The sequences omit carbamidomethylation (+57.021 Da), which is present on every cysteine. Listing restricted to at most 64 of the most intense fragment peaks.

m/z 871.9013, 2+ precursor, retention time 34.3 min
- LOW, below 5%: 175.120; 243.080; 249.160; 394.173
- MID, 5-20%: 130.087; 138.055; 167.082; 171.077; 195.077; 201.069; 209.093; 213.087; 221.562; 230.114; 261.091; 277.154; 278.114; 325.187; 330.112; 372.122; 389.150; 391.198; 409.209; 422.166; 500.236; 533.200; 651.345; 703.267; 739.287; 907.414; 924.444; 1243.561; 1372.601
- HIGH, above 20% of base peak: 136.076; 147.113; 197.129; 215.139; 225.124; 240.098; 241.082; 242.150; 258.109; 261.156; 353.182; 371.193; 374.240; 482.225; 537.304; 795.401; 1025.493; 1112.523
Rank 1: ELQEMSTQ(deam)GSNYINK
Certainty: 90%
Other contenders: EQLEMSTQ(deam)GSNYINK (prob. 5%)
Mods: deamidation on Q8; Share of listed intensity explained: 78%; Bonds covered: 11 of 14; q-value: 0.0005
Peaks accounted for, taking the likeliest candidate: y(1)-NH3 at 130.087, imm Y at 136.076, y(1) at 147.113, a(2) at 215.139, b(2)-H2O at 225.124, int QE-CO at 230.114, int QE-H2O at 240.098, int LQ at 242.150, int EM-H2O at 243.080, int YI-CO at 249.160, int QE at 258.109, int EM at 261.091, y(2) at 261.156, int YI at 277.154, int NY at 278.114, b(3)-H2O at 353.182, b(3) at 371.193, y(3) at 374.240, int QEM at 389.150, int NYI at 391.198, int GSNY at 422.166, b(4)-H2O at 482.225, b(4) at 500.236, y(4) at 537.304, y(5) at 651.345, y(7) at 795.401, y(8)-NH3 at 907.414, y(8) at 924.444, y(9) at 1025.493, y(10) at 1112.523, y(11) at 1243.561, y(12) at 1372.601

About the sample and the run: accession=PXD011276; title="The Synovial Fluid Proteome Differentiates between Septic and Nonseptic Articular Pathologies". Organism(s): Equus caballus. Sample conditions: material: synovial fluid; health: osteochondrosis; extract: ProteoMiner low-abundance protein enrichment, on-bead tryptic digest. Proteins were digested with trypsin. The instrument used was Q Exactive.